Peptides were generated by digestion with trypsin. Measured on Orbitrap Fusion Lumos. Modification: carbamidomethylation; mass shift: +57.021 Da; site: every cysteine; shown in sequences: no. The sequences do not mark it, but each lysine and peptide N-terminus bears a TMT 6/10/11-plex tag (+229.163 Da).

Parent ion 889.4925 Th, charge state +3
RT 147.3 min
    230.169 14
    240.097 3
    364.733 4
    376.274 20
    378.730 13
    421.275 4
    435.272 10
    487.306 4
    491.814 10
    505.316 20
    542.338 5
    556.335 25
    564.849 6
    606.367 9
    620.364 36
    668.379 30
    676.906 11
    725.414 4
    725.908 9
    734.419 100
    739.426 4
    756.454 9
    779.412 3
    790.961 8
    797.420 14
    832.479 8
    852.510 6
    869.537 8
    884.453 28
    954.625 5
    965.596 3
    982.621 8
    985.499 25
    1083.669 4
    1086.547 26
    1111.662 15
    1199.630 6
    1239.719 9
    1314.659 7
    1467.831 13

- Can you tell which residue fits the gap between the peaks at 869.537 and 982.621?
  The spacing comes out at 113.084. That corresponds to leucine or isoleucine (L/I), residue mass 113.084.

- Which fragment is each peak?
  y1 +K 376.274
y2 +E 505.316
y3 +Y 668.379
y4 +E 797.420
y5 +S 884.453
y6 +T 985.499
y7 +T 1086.547
y8 +I 1199.630
y9 +D 1314.659
b4 756.454
b4(2+) 378.730
b5 +I 869.537
b5(2+) 435.272
b6 +I 982.621
b6(2+) 491.814
b7 +E 1111.662
b7(2+) 556.335
b8 +Q 1239.719
b8(2+) 620.364
b9(2+) +L 676.906
b10 +D 1467.831
b10(2+) 734.419
b11(2+) +I 790.961
y2-H2O 487.306
y4-H2O 779.412
b4-NH3 739.426
b5-NH3 852.510
b6-NH3 965.596
b10-H2O(2+) 725.414
b10-NH3(2+) 725.908
b12-H2O(2+) 832.479
a6 954.625
a7 1083.669
whole tag 230.169

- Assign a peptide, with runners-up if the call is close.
  RIQEIIEQLDITTSEYEK 99%

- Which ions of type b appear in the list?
  b4, b5, b6, b7, b8, b9, b10 and b11.